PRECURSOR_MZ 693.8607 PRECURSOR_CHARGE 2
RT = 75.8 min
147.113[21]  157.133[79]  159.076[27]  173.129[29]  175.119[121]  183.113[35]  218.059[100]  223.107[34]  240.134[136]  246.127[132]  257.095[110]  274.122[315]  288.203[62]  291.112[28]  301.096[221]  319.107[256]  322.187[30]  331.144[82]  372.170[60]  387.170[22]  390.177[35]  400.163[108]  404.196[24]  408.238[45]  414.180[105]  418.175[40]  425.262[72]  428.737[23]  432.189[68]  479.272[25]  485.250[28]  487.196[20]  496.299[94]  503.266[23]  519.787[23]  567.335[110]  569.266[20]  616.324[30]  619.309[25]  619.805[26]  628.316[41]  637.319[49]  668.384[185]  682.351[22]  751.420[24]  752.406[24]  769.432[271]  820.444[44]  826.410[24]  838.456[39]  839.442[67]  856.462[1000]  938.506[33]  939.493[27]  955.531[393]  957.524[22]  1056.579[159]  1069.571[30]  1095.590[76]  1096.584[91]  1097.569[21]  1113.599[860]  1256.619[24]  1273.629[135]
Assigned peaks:
| m/z | ion |
|---|---|
| 159.076 | int GT |
| 175.119 | y1 |
| 218.059 | int C[+57.0215]G |
| 246.127 | a2 |
| 274.122 | b2 |
| 288.203 | y2 |
| 301.096 | int C[+57.0215]GT-H2O |
| 319.107 | int C[+57.0215]GT |
| 322.187 | int AHL |
| 331.144 | b3 |
| 404.196 | a4 |
| 408.238 | y3-NH3 |
| 414.180 | b4-H2O |
| 418.175 | int C[+57.0215]GTV |
| 425.262 | y3 |
| 428.737 | y8++ |
| 432.189 | b4 |
| 479.272 | y4-NH3 |
| 496.299 | y4 |
| 519.787 | y10-H2O++ |
| 567.335 | y5 |
| 628.316 | y12-H2O++ |
| 637.319 | y12++ |
| 668.384 | y6 |
| 751.420 | y7-H2O |
| 752.406 | y7-NH3 |
| 769.432 | y7 |
| 838.456 | y8-H2O |
| 839.442 | y8-NH3 |
| 856.462 | y8 |
| 938.506 | y9-NH3 |
| 955.531 | y9 |
| 1056.579 | y10 |
| 1095.590 | y11-H2O |
| 1096.584 | y11-NH3 |
| 1113.599 | y11 |
| 1273.629 | y12 |
Call: IC[+57.0215]GTVSTTAAHLR, probability 99%
PTMs: carbamidomethylation on C2 | Elemental formula: C57H99N19O19S | Precursor error: -1.2 ppm | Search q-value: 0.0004 | Protein: Fused malic enzyme oxidoreductase phosphotransacetylase (maeB1, Q1LIV8) | Neutral mass: 1385.707 Da

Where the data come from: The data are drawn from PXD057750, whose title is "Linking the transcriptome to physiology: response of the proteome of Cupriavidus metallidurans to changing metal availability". The biological material was derived from Cupriavidus metallidurans CH34. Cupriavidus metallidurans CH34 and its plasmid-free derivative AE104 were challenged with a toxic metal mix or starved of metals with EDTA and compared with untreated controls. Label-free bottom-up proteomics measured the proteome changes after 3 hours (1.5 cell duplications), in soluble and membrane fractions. Recorded for this sample: medium: Tris-buffered mineral salt medium with sodium gluconate. The proteins underwent trypsin digestion. The instrument in this experiment was Orbitrap Exploris 480; ions were fragmented by HCD.